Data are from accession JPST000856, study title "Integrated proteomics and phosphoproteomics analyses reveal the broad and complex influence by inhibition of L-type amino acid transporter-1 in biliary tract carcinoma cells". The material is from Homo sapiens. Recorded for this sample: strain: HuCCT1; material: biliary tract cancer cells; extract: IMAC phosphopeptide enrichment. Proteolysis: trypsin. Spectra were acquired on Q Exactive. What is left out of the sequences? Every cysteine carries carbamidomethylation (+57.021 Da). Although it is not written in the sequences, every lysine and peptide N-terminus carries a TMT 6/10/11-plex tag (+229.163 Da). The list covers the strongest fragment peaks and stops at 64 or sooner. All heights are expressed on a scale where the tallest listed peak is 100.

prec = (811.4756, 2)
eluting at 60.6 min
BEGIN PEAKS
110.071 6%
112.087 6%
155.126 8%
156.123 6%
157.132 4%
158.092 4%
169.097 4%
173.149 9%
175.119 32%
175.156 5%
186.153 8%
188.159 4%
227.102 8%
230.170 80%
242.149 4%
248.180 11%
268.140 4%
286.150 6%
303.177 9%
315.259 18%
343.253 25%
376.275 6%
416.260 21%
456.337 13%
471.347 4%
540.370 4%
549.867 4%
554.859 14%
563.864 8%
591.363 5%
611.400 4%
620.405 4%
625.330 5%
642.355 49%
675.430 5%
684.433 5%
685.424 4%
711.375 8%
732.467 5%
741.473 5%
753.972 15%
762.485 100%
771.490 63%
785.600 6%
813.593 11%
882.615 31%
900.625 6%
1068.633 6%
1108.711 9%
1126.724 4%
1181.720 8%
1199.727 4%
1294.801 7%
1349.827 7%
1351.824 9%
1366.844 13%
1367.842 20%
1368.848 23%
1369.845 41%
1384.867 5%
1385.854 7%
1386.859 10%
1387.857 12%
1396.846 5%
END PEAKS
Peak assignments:
mz,ion
112.09,imm R-17
158.09,y1-17
175.12,y1
227.10,internal PE
230.17,tag ion
242.15,internal IQ
286.15,y2-17
303.18,y2
315.26,a1
343.25,b1
416.26,y3
456.34,b2
471.35,internal LK
554.86,b6-98^2
591.36,y8-98^2
611.40,b7-98^2
625.33,y5-17
642.36,y5
675.43,b8-98^2
711.38,y6-98
762.49,parent-98^2
785.60,a3
813.59,b3
882.62,b4-98
1068.63,y7-98
1108.71,b6-98
1181.72,y8-98
Best match: ILKS(+79.97)PEIQR, 99%
PTMs: phosphorylation on S4
Chemical formula: C64[13C]8H127N16[15N]2O21P
Bonds covered: 7 of 8
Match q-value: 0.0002
Protein match: Large ribosomal subunit protein uL4 (RPL4, P36578)
Neutral mass: 1620.937 Da
Order taken from the database: P5-E6